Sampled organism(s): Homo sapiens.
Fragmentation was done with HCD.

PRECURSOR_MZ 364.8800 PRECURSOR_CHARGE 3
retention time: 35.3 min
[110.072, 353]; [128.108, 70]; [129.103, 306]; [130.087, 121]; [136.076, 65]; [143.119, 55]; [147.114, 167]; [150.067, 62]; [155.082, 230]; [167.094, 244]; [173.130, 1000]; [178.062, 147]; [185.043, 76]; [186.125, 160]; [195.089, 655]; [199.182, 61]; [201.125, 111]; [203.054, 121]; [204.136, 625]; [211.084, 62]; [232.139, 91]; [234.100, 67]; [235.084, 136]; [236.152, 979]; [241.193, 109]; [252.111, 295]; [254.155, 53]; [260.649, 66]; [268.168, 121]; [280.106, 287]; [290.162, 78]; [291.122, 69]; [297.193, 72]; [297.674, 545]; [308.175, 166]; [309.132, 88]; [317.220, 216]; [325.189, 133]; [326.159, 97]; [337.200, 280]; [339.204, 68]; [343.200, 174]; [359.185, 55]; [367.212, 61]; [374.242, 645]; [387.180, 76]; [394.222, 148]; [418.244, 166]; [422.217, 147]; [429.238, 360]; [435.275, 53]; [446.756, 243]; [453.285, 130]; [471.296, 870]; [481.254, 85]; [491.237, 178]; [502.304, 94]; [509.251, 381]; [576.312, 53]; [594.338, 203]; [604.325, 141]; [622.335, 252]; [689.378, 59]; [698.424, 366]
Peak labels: 173.13: a2; 236.15: y5(2+); 471.30: y5; 195.09: int(GH); 374.24: y4; 204.14: y2; 509.25: b6; 698.42: y8; 110.07: imm H; 129.10: y1-18; 252.11: int(GHG); 622.34: b7; 167.09: int(GH-28); 446.76: y10(2+); 155.08: int(PG); 317.22: y3; 594.34: a7; 491.24: b6-18; 147.11: y1; 308.18: int(LGH); 418.24: y9(2+); 186.13: y2-18; 604.33: b7-18; 325.19: int(GGLP); 268.17: int(GLP); 130.09: y1-17; 201.13: b2; 309.13: int(GHGG); 481.25: a6
Possible sequences:
1. SLGHGGLPGLGK: 99%
Modifications: none
Molecular formula: C48H81N15O14
Calculated mass: 1091.6087 Da
Explained intensity: 70%
Source protein: Myosin light chain kinase 3 (MYLK3, Q32MK0)
Protein positions: 8-19
Protein's organism: Homo sapiens
Neutral mass: 1091.618 Da
Order taken from the database: S1-L2